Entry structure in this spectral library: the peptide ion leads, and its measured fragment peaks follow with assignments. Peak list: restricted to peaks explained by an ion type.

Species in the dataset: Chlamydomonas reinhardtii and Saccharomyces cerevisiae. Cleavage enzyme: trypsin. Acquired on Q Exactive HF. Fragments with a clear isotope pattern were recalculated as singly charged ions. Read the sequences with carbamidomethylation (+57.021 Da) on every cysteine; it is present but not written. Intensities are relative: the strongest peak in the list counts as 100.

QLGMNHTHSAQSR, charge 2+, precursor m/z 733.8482
110.072 15 immonium H
175.120 19 y1
214.156 15 a2
242.150 13 b2
262.152 7 y2
390.209 6 y3
461.248 9 y4
519.246 6 y9++
548.276 32 y5
613.278 15 y11++
664.292 10 b6-NH3
685.339 50 y6
724.842 83 precursor-H2O++
725.338 100 precursor-NH3++
765.326 5 b7-NH3
786.385 53 y7
923.446 26 y8
1037.483 10 y9
1225.551 29 y11
Reliability: very high, 99%

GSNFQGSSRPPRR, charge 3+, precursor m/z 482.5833
117.066 14 a2
120.081 20 immonium F
127.050 10 b2-H2O
145.061 23 b2
147.077 16 int(SS-CO)
175.073 16 int(SS)
175.119 72 y1
202.082 14 int(SN)
259.103 12 b3
447.753 17 y8-H2O++
511.780 10 y9-H2O++
525.324 10 y4
585.316 8 y10-H2O++
585.812 19 y10-NH3++
895.488 40 y8-NH3
912.511 100 y8
1023.540 28 y9-NH3
1040.572 92 y9
1187.639 61 y10
1283.660 21 y11-H2O
1301.681 31 y11
1445.730 22 precursor
Reliability: very high, 99%

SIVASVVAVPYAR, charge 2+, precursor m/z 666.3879
136.076 43 immonium Y
143.119 17 int(VA-CO)
159.113 48 int(SV-CO)
171.113 26 int(VA)
173.129 75 a2
175.119 54 y1
183.114 15 b2-H2O
187.108 24 int(SV)
197.129 10 int(VP)
201.124 100 b2
300.192 38 b3
357.213 12 int(VASV)
440.249 12 b5-H2O
489.249 10 y4-NH3
506.272 44 y4
539.323 9 b6-H2O
605.343 23 y5
676.382 54 y6
775.450 69 y7
874.520 22 y8
961.549 48 y9
1032.575 32 y10
Reliability: very high, 99%